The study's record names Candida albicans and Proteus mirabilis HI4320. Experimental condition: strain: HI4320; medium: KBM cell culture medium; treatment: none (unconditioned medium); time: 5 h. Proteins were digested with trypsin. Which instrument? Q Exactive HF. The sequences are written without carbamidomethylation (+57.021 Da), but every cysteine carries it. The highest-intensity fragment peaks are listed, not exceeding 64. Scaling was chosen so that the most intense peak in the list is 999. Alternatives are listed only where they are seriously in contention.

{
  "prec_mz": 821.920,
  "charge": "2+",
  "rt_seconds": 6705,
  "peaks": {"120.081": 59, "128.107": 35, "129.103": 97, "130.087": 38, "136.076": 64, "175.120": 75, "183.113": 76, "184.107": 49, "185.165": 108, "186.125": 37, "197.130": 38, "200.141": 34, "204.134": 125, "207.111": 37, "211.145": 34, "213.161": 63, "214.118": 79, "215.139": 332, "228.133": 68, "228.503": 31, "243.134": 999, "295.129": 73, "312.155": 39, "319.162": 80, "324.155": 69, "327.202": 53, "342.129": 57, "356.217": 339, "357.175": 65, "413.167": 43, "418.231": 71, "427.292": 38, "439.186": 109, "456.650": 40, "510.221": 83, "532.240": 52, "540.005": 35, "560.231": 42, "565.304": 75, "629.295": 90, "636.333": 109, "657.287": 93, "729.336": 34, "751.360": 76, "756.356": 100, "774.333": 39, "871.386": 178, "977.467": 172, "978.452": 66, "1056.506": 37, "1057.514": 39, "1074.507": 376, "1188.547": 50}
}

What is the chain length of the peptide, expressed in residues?
15 amino acid residues.

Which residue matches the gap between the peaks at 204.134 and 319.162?
The residue mass of aspartate (D) is 115.027, which matches the gap of 115.028.

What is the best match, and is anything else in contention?
LELVNPPEDAFVDGK
Confidence in the match: 99%

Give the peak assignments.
[(204.134, "y2 +GK"), (319.162, "y3 +D"), (418.231, "y4 +V"), (565.304, "y5 +F"), (636.333, "y6 +A"), (751.360, "y7 +D"), (977.467, "y9 +PE"), (1074.507, "y10 +P"), (1188.547, "y11 +N"), (243.134, "b2 +LE"), (356.217, "b3 +L"), (129.103, "y1-H2O"), (130.087, "y1-NH3"), (186.125, "y2-H2O"), (1056.506, "y10-H2O"), (215.139, "a2"), (185.165, "internal-LV-CO"), (213.161, "internal-LV"), (214.118, "internal-VN"), (324.155, "internal-PPE"), (327.202, "internal-LVN"), (342.129, "internal-PED"), (413.167, "internal-PEDA"), (510.221, "internal-PPEDA"), (560.231, "internal-PEDAF"), (657.287, "internal-PPEDAF"), (120.081, "Imm-F"), (1057.514, "y10-H2O isotope")]

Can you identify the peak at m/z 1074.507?
The m/z 1074.507 peak is y10, meaning the last 10 residues (PPEDAFVDGK), charge 1+.

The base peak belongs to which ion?
At m/z 243.134: b2, corresponding to the first 2 residues (LE), charge 1+.

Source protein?
Pyrimidine/purine nucleotide 5'-monophosphate nucleosidase (PMI2297, B4F2E5, Proteus mirabilis), residues 74 to 88.